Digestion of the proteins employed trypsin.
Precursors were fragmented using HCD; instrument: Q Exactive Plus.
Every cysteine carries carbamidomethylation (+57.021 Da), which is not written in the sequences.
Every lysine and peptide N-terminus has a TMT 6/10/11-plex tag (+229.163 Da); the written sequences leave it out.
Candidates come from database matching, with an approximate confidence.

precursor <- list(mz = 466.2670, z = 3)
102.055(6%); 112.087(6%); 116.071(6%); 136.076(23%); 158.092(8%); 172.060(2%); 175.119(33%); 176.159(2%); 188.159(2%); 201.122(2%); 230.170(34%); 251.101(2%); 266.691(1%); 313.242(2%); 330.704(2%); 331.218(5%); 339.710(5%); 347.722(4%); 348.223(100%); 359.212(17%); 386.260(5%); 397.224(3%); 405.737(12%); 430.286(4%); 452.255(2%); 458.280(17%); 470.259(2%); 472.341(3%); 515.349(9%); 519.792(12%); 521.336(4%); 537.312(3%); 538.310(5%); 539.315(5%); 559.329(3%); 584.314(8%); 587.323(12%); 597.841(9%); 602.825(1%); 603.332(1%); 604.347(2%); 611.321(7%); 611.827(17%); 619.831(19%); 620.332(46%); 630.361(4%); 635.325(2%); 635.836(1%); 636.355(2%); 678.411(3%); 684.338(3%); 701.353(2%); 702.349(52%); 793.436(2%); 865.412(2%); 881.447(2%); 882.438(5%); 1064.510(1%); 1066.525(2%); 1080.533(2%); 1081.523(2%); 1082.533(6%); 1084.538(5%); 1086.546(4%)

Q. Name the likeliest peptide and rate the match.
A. EVEDYKR (very high, 99%)

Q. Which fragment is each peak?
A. 175.119 is y(1), 266.691 is y(2)^2, 348.223 is y(3)^2, 405.737 is y(4)^2, 470.259 is y(5)^2, 519.792 is y(6)^2, 359.212 is b(1), 458.280 is b(2), 587.323 is b(3), 702.349 is b(4), 865.412 is b(5), 158.092 is y(1)-NH3, 515.349 is y(2)-NH3, 678.411 is y(3)-NH3, 339.710 is y(3)-NH3^2, 793.436 is y(4)-NH3, 397.224 is y(4)-NH3^2, 684.338 is b(4)-H2O, 331.218 is a(1), 430.286 is a(2), 559.329 is a(3), 636.355 is int DYK, 102.055 is imm(E), 112.087 is imm(R-NH3), 136.076 is imm(Y), 230.170 is cleaved tag

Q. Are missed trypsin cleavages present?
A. missed=1; after K6.

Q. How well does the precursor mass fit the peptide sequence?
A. Against the calculated m/z of 466.2661, the error is +2.0 ppm.

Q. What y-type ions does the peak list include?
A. y1, y2, y3, y4, y5 and y6.